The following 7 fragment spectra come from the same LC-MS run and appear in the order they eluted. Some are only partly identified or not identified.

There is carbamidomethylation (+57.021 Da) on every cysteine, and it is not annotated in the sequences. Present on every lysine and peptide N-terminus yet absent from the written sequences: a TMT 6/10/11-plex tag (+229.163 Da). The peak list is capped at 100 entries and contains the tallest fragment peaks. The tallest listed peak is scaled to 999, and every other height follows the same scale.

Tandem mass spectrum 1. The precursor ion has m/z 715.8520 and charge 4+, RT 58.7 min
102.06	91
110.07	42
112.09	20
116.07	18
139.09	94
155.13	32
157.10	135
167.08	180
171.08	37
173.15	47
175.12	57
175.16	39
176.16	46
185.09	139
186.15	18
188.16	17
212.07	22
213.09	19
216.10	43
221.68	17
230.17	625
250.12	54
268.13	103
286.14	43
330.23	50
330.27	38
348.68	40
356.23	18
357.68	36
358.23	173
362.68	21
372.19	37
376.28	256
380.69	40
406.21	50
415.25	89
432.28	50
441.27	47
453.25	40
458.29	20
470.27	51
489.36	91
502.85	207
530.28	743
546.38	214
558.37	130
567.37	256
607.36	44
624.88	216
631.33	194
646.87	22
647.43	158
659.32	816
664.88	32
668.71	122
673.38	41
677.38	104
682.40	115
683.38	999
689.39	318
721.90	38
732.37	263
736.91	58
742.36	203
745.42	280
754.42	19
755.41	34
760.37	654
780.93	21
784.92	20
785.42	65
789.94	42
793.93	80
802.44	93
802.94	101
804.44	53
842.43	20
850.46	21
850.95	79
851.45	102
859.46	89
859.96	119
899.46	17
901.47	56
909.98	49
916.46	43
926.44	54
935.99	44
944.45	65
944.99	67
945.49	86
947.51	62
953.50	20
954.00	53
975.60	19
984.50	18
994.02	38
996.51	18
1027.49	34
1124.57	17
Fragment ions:
- 376.28: y1
- 489.36: y2
- 546.38: y3
- 647.43: y4
- 502.85: y5(2+)
- 567.37: y6(2+)
- 624.88: y7(2+)
- 682.40: y8(2+)
- 358.23: b1
- 415.25: b2
- 530.28: b3
- 659.32: b4
- 760.37: b5
- 944.45: b7
- 558.37: y6-H2O(2+)
- 745.42: y10-H3PO4(2+)
- 802.44: y11-H3PO4(2+)
- 859.46: y12-H3PO4(2+)
- 909.98: y13-H3PO4(2+)
- 953.50: y14-H3PO4(2+)
- 742.36: b5-H2O
- 926.44: b7-H2O
- 1027.49: b8-H2O
- 330.23: a1
- 631.33: a4
- 732.37: a5
- 916.46: a7
- 157.10: internal-PS-CO
- 167.08: internal-PS-H2O
- 185.09: internal-PS
- 216.10: internal-TN
- 268.13: internal-TPS-H2O
- 286.14: internal-TPS
- 102.06: Imm-E
- 230.17: intact tag
- 802.94: y11-H3PO4(2+) 13C
- 859.96: y12-H3PO4(2+) 13C
Interpretation: QGDETPSTNNGS[Phospho]DDEKTGLK (high, 95%)

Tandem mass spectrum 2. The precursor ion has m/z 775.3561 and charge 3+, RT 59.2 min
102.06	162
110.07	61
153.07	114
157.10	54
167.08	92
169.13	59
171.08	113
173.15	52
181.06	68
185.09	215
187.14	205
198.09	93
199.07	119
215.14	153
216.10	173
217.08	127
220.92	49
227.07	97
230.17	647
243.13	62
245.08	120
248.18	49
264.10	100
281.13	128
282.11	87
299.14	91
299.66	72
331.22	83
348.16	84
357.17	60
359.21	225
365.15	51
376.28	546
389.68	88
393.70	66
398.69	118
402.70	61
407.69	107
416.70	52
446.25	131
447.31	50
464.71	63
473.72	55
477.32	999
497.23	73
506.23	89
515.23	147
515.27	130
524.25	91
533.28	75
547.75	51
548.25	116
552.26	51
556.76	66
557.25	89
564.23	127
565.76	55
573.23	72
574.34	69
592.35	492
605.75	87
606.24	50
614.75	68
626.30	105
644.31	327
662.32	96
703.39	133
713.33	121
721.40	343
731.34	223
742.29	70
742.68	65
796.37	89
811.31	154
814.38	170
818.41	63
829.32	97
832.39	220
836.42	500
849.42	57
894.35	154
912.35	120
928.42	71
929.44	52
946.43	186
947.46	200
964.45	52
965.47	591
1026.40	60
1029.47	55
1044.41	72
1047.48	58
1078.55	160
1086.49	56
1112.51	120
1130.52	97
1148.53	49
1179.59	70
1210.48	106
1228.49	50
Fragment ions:
- 376.28: y1
- 477.32: y2
- 592.35: y3
- 721.40: y4
- 836.42: y5
- 965.47: y6
- 1078.55: y7
- 1179.59: y8
- 359.21: b1
- 446.25: b2
- 533.28: b3
- 662.32: b4
- 829.32: b5
- 1044.41: b7
- 574.34: y3-H2O
- 703.39: y4-H2O
- 818.41: y5-H2O
- 947.46: y6-H2O
- 644.31: b4-H2O
- 731.34: b5-H3PO4
- 811.31: b5-H2O
- 832.39: b6-H3PO4
- 912.35: b6-H2O
- 946.43: b7-H3PO4
- 1026.40: b7-H2O
- 1047.48: b8-H3PO4
- 1148.53: b9-H3PO4
- 1228.49: b9-H2O
- 331.22: a1
- 187.14: internal-TI-CO
- 198.09: internal-TN-H2O
- 199.07: internal-SE-H2O
- 215.14: internal-TI
- 216.10: internal-TN
- 217.08: internal-SE
- 227.07: internal-ED-H2O
- 243.13: internal-IE
- 245.08: internal-ED
- 102.06: Imm-E
- 230.17: intact tag
Interpretation: ESSES[Phospho]TNTTIEDEDTK (low, 50%); or ESS[Phospho]ESTNTTIEDEDTK (low, 45%)

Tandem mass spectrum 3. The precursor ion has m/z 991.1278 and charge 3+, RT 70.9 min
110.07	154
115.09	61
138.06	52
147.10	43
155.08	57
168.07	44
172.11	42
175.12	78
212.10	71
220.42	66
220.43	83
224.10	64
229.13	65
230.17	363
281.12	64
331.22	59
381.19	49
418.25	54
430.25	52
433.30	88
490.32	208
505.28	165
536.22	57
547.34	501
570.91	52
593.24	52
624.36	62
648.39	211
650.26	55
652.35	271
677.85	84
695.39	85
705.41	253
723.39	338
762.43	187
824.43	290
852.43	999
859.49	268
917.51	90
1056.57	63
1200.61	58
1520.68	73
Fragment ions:
- 433.30: y2
- 490.32: y3
- 547.34: y4
- 648.39: y5
- 705.41: y6
- 762.43: y7
- 859.49: y8
- 430.25: y8(2+)
- 331.22: b1
- 418.25: b2
- 505.28: b3
- 652.35: b4
- 723.39: b5
- 852.43: b6
- 1056.57: y11-H3PO4
- 677.85: y15-H3PO4(2+)
- 624.36: a4
- 695.39: a5
- 824.43: a6
- 155.08: internal-PG
- 212.10: internal-PGG
- 230.17: intact tag
Interpretation: TSSFAEPGGGGGGGGGGPGGSAS[Phospho]GPGGTGGGK (high, 85%); or TSSFAEPGGGGGGGGGGPGGS[Phospho]ASGPGGTGGGK (very low, 10%)

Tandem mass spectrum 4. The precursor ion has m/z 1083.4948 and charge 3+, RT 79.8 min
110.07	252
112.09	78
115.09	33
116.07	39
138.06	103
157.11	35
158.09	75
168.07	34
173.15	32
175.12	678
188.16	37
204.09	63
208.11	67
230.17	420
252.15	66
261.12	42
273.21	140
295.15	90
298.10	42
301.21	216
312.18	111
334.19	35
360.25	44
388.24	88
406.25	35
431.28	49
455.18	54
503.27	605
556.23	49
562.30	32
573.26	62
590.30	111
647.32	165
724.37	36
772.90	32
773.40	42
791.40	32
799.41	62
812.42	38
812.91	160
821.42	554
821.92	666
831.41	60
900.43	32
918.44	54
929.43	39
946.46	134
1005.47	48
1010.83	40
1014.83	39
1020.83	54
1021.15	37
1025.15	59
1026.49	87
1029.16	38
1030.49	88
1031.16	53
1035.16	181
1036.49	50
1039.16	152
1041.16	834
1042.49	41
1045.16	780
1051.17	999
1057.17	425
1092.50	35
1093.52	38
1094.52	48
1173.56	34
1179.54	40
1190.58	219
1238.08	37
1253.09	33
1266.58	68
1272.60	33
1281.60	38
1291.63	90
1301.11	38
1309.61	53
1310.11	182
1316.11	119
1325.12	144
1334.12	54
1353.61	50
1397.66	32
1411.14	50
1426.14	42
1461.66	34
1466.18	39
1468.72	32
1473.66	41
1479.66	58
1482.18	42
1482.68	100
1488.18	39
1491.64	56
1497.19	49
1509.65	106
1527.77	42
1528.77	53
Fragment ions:
- 175.12: y1
- 312.18: y2
- 573.26: y4
- 946.46: y7
- 1093.52: y8
- 1190.58: y9
- 1291.63: y10
- 724.37: y11(2+)
- 772.90: y12(2+)
- 821.42: y13(2+)
- 301.21: b1
- 388.24: b2
- 503.27: b3
- 590.30: b4
- 647.32: b5
- 831.41: b7
- 918.44: b8
- 1005.47: b9
- 1092.50: b10
- 1179.54: b11
- 1353.61: b13
- 157.11: y1-H2O
- 158.09: y1-NH3
- 295.15: y2-NH3
- 455.18: y3-NH3
- 556.23: y4-NH3
- 929.43: y7-NH3
- 1173.56: y9-NH3
- 1527.77: y12-NH3
- 812.42: y13-H2O(2+)
- 812.91: y13-NH3(2+)
- 900.43: b8-H2O
- 1509.65: b15-H3PO4
- 273.21: a1
- 360.25: a2
- 562.30: a4
- 110.07: Imm-H
- 112.09: Imm-R-NH3
- 230.17: intact tag
- 773.40: y12(2+) 13C
- 821.92: y13(2+) 13C
- 1094.52: y8 13C
- 1528.77: y12-NH3 13C
Interpretation: ASDSGPSSSSSSSSS[Phospho]PPRTPFPYITCHR (high, 85%); or ASDSGPSSSSSSSS[Phospho]SPPRTPFPYITCHR (very low, 10%)

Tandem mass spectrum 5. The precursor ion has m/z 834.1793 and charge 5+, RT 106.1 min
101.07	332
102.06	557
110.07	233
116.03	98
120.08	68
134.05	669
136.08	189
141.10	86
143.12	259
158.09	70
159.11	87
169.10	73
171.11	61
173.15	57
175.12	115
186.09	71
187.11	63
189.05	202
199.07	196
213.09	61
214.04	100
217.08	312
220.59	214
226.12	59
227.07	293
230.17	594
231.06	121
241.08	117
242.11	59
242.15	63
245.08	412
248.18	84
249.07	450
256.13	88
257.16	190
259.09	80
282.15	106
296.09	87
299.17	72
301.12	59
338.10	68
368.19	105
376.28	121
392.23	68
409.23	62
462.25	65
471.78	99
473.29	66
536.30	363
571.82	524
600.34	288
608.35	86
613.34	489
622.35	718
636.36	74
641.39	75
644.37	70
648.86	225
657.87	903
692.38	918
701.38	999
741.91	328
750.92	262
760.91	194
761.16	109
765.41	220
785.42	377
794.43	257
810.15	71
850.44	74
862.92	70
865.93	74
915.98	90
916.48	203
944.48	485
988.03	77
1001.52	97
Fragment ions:
- 134.05: y1
- 249.07: y2
- 471.78: b6(2+)
- 536.30: b7(2+)
- 571.82: b8(2+)
- 622.35: b9(2+)
- 657.87: b10(2+)
- 701.38: b11(2+)
- 750.92: b12(2+)
- 794.43: b13(2+)
- 915.98: b16(2+)
- 944.48: b17(2+)
- 116.03: y1-H2O
- 231.06: y2-H2O
- 242.15: b2-NH3(2+)
- 613.34: b9-H2O(2+)
- 648.86: b10-H2O(2+)
- 692.38: b11-H2O(2+)
- 741.91: b12-H2O(2+)
- 785.42: b13-H2O(2+)
- 850.44: b14-NH3(2+)
- 143.12: internal-GL-CO
- 158.09: internal-QG-CO
- 159.11: internal-SV-CO
- 169.10: internal-SV-H2O
- 171.11: internal-GL
- 186.09: internal-QG
- 187.11: internal-SV
- 199.07: internal-SE-H2O
- 217.08: internal-SE
- 227.07: internal-DE-H2O
- 241.08: internal-EE-H2O
- 245.08: internal-DE
- 259.09: internal-EE
- 299.17: internal-GLQ
- 301.12: internal-EGGG
- 473.29: internal-KD
- 101.07: Imm-Q
- 102.06: Imm-E
- 230.17: intact tag
Interpretation: NRLTVEEATASVSEGGGLQGIS[Phospho]M[Oxidation]KDSDEEDEEDD (low, 45%); or NRLTVEEATASVSEGGGLQGISM[Oxidation]KDS[Phospho]DEEDEEDD (low, 45%)

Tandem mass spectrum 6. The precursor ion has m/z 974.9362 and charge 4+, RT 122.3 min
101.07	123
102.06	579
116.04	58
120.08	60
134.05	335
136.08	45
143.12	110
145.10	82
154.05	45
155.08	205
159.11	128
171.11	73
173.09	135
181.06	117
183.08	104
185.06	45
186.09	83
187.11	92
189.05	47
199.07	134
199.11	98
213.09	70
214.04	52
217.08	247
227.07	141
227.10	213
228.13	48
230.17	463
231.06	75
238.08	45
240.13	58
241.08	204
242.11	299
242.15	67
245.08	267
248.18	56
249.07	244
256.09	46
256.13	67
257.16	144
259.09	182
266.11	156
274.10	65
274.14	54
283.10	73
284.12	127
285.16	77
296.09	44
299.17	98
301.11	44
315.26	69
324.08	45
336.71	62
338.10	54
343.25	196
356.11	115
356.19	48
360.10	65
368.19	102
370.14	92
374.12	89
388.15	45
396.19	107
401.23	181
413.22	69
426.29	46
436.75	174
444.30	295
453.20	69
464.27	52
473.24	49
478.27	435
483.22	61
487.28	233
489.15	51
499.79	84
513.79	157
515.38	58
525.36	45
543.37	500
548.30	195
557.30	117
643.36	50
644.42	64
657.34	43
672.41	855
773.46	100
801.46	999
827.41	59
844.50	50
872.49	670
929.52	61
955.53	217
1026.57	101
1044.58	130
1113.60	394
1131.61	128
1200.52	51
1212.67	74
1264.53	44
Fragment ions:
- 134.05: y1
- 249.07: y2
- 343.25: b1
- 444.30: b2
- 543.37: b3
- 672.41: b4
- 801.46: b5
- 872.49: b6
- 1044.58: b8
- 1131.61: b9
- 116.04: y1-H2O
- 231.06: y2-H2O
- 360.10: y3-H2O
- 489.15: y4-H2O
- 426.29: b2-H2O
- 525.36: b3-H2O
- 955.53: b7-H2O
- 1026.57: b8-H2O
- 1113.60: b9-H2O
- 1212.67: b10-H2O
- 315.26: a1
- 515.38: a3
- 644.42: a4
- 773.46: a5
- 844.50: a6
- 228.13: internal-GGL
- 285.16: internal-GGGL
- 299.17: internal-GLQ
- 301.11: internal-EGGG
- 356.11: internal-DEE-H2O
- 356.19: internal-GGLQ
- 374.12: internal-DEE
- 101.07: Imm-Q
- 102.06: Imm-E
- 230.17: intact tag
Interpretation: LTVEEATASVS[Phospho]EGGGLQGISM[Oxidation]KDSDEEDEEDD (very low, 25%); or LTVEEATASVSEGGGLQGIS[Phospho]M[Oxidation]KDSDEEDEEDD (very low, 25%); or LTVEEATASVSEGGGLQGISM[Oxidation]KDS[Phospho]DEEDEEDD (very low, 25%); or LTVEEATAS[Phospho]VSEGGGLQGISM[Oxidation]KDSDEEDEEDD (very low, 10%)

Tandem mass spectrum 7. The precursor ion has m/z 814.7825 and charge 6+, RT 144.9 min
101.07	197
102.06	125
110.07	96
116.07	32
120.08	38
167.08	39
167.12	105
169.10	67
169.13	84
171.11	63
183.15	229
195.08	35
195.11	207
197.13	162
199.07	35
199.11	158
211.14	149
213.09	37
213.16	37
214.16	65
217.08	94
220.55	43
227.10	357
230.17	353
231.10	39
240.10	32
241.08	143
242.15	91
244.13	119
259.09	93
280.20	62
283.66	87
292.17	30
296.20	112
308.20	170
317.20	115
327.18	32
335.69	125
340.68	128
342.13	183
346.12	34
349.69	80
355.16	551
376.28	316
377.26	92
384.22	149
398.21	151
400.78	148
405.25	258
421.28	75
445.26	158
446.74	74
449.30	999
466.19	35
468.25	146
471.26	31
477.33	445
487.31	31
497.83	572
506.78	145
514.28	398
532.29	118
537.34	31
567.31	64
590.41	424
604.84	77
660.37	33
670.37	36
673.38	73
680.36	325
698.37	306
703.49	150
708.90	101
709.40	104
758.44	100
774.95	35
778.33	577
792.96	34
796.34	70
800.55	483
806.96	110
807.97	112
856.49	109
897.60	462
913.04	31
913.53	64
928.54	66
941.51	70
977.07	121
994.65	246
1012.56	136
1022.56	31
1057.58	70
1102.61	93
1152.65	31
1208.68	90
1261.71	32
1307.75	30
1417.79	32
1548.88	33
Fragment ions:
- 376.28: y1
- 477.33: y2
- 590.41: y3
- 703.49: y4
- 800.55: y5
- 400.78: y5(2+)
- 897.60: y6
- 449.30: y6(2+)
- 994.65: y7
- 497.83: y7(2+)
- 317.20: b1
- 445.26: b2
- 796.34: b5
- 514.28: b3-H3PO4
- 698.37: b5-H3PO4
- 778.33: b5-H2O
- 1102.61: b9-H3PO4
- 1057.58: b16-H3PO4(2+)
- 1261.71: b20-H3PO4(2+)
- 167.12: internal-PP-CO
- 169.10: internal-AP
- 169.13: internal-PV-CO
- 171.11: internal-TP-CO
- 183.15: internal-PL-CO
- 195.11: internal-PP
- 197.13: internal-PV
- 199.07: internal-SE-H2O
- 199.11: internal-TP
- 211.14: internal-PL
- 213.09: internal-ET-H2O
- 213.16: internal-VL
- 214.16: internal-LQ-CO
- 217.08: internal-SE
- 227.10: internal-PE
- 231.10: internal-ET
- 241.08: internal-EE-H2O
- 242.15: internal-LQ
- 259.09: internal-EE
- 296.20: internal-PVV
- 308.20: internal-PPL
- 342.13: internal-PED
- 346.12: internal-SEE
- 355.16: internal-QPE
- 405.25: internal-PPPL
- 421.28: internal-PPLL
- 468.25: internal-LQPE
- 487.31: internal-EK
- 537.34: internal-PVVLQ
- 567.31: internal-PEQIV
- 941.51: internal-PEDLEK
- 101.07: Imm-Q
- 102.06: Imm-E
- 230.17: intact tag
Interpretation: SQS[Phospho]PSPPPLPEDLEKAPVVLQPEQIVSEEETPPPLLTK (moderate, 75%); or SQSPS[Phospho]PPPLPEDLEKAPVVLQPEQIVSEEETPPPLLTK (very low, 15%)

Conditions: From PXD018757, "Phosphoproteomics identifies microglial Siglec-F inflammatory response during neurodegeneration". This one is from Mus musculus. For digestion, trypsin was used. Fragmentation | HCD.